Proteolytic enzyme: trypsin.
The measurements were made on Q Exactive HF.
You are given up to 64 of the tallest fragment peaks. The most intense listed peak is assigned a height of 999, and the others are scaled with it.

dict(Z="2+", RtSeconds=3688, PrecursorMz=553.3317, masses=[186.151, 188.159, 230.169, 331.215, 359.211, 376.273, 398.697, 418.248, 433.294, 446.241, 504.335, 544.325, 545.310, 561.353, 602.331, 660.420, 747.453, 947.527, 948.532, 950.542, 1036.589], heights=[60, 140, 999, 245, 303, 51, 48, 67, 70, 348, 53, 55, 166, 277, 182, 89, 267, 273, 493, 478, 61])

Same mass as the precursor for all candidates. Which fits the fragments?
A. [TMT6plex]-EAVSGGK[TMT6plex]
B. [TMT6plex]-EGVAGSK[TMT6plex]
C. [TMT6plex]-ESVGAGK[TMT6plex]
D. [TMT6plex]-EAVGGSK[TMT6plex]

C = [TMT6plex]-ESVGAGK[TMT6plex]. The number of matched b and y ions is 4 for A, 3 for B, 10 for C and 3 for D.

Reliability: high, 99%
Fragment matches: 230.169 = intact tag, 331.215 = a1, 359.211 = b1, 376.273 = y1, 418.248 = a2, 433.294 = y2, 446.241 = b2, 504.335 = y3, 544.325 = precursor-H2O²⁺, 545.310 = b3, 561.353 = y4, 602.331 = b4, 660.420 = y5, 747.453 = y6